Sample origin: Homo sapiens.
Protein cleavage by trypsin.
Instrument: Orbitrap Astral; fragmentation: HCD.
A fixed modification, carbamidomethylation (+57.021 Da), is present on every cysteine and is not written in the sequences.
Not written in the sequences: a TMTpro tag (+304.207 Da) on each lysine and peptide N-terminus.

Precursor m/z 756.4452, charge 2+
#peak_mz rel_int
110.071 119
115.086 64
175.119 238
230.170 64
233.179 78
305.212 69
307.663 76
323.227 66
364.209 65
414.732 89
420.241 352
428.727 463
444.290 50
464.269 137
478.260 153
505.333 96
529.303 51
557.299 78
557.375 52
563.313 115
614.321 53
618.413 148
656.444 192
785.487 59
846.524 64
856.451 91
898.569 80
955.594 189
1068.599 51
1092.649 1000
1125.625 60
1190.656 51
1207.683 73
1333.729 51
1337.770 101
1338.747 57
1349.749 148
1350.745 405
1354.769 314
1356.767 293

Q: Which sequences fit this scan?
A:
1. DHGLEVLGLVR [very strong]

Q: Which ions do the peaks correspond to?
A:
  1092.649 y10
  428.727 b5^2+
  420.241 b1
  175.119 y1
  656.444 y6
  955.594 y9
  478.260 b6^2+
  110.071 imm(H)
  563.313 b8^2+
  1337.770 b10
  856.451 b5
  898.569 y8
  557.299 b2
  305.212 whole tag
  1125.625 b8
  785.487 y7
  614.321 b3
  557.375 y5
  1068.599 b7
  529.303 a2
  444.290 y4

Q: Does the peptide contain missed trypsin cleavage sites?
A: It has none.

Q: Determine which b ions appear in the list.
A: b1, b2, b3, b5, b6, b7, b8 and b10.

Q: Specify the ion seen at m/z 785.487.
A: The signal at m/z 785.487 is annotated y7: the last 7 residues (EVLGLVR), charge 1+.

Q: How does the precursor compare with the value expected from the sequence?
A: Expected m/z 756.4469; deviation -2.2 ppm.